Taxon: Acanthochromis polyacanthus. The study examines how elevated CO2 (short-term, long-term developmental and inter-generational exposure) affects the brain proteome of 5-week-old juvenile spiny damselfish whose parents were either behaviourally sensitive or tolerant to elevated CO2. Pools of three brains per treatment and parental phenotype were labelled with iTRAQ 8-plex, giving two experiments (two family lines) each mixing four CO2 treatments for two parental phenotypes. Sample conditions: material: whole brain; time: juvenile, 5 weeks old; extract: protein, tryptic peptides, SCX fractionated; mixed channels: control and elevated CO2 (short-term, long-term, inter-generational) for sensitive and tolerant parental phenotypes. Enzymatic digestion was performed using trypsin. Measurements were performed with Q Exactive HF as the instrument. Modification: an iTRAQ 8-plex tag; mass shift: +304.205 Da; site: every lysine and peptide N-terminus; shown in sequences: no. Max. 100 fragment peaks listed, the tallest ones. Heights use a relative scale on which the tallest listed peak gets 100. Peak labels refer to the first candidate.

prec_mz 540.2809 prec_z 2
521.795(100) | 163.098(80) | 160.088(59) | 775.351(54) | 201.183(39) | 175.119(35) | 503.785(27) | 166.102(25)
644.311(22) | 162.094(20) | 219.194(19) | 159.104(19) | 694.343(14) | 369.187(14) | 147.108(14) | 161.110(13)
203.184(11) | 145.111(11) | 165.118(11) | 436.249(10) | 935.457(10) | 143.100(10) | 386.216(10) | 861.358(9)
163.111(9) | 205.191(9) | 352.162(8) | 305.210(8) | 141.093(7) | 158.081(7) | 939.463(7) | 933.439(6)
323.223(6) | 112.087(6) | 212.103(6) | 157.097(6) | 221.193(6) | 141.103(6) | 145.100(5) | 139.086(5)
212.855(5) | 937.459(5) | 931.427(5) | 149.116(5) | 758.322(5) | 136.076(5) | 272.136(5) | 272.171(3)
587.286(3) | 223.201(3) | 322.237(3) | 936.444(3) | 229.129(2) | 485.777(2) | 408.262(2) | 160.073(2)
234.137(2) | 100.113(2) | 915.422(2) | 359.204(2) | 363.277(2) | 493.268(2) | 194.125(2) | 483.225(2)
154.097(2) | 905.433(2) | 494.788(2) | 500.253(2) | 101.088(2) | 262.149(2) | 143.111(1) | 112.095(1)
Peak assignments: {"175.12": "y1", "386.22": "y3", "500.25": "y4", "587.29": "y5", "644.31": "y6", "436.25": "b1", "493.27": "b2", "694.34": "b4", "905.43": "b6", "272.14": "y2-NH3", "369.19": "y3-NH3", "483.23": "y4-NH3", "408.26": "a1", "112.09": "Imm-R-NH3", "305.21": "whole tag"}
Candidate: MGSNPNR, 90%
Monoisotopic mass: 1078.5496 Da | Mass error: -2.2 ppm | Intensity explained: 16% | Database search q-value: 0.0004 | Protein: Elongation factor G, mitochondrial (GFM1, A0A3Q1GI08) | Position in protein: 177-183 | Organism: Acanthochromis polyacanthus | Order not shown by the fragments: P5-N6